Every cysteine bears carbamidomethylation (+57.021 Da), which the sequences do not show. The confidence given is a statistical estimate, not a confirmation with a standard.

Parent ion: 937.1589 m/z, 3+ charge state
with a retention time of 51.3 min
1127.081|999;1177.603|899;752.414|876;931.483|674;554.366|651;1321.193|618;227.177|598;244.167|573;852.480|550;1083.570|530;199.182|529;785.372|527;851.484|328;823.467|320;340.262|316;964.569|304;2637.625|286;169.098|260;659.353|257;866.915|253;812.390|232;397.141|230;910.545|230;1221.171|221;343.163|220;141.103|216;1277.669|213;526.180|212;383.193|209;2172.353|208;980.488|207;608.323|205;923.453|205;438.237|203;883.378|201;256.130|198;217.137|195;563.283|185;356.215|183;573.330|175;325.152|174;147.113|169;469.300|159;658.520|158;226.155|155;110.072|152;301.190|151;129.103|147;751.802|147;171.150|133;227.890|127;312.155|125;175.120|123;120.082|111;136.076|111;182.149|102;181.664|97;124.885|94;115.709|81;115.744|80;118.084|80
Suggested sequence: PASSLTSGSPERAEAQYLLVSNGHLPK
Probability: 0.99
PTMs: none
Monoisotopic mass: 2808.4406 Da
Error: +5.1 ppm
Backbone bonds with an ion: 13 of 26
Protein: Leucine-rich repeats and immunoglobulin-like domains protein 1 (LRIG1, Q96JA1)
Species: Homo sapiens
Residues the ladder does not order: P1-A2, G8-Q16, S21-L25
Annotation:
y21++ 1127.081
y22++ 1177.603
y7 752.414
parent-NH3+++ 931.483
y25++ 1321.193
LL internal 227.177
y2 244.167
y20++ 1083.570
LL-CO internal 199.182
b16++ 785.372
y8 851.484
y9 964.569
b2 169.098
b17++ 866.915
b4 343.163
a2 141.103
y24++ 1277.669
b18++ 923.453
b5-H2O 438.237
b3 256.130
b4-H2O 325.152
y1 147.113
y2-H2O 226.155
H immonium 110.072
y1-H2O 129.103
Y immonium 136.076

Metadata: The sample was prepared from Homo sapiens. Precursor fragmentation: HCD.